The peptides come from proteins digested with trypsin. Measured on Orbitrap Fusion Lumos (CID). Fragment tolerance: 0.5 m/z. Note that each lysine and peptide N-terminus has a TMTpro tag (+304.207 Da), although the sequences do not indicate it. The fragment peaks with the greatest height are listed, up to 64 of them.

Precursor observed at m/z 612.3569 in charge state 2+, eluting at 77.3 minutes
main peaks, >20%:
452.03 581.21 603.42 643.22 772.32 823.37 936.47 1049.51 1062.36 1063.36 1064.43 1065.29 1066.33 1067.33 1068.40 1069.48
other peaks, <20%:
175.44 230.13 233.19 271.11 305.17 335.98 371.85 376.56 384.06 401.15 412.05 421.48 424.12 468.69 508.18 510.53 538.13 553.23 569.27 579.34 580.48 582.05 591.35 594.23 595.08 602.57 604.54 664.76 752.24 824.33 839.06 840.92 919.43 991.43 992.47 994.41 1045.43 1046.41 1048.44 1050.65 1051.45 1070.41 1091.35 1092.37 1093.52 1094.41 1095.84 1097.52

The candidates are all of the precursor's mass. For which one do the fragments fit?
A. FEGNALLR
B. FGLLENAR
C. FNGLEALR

The answer is FEGNALLR, option A. b and y ions matched: 10 for A, 5 for B and 5 for C.

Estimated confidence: confident, 99%
Peak labels:
y3	401.15
y6	643.22
y7	772.32
b1	452.03
b2	581.21
b4	752.24
b5	823.37
b6	936.47
b7	1049.51
y2-NH3	271.11
y5-NH3	569.27
b6-NH3	919.43
a1	424.12
a2	553.23
prec-H2O²⁺	603.42
b2 M+1	582.05
b5 M+1	824.33
b7 M+1	1050.65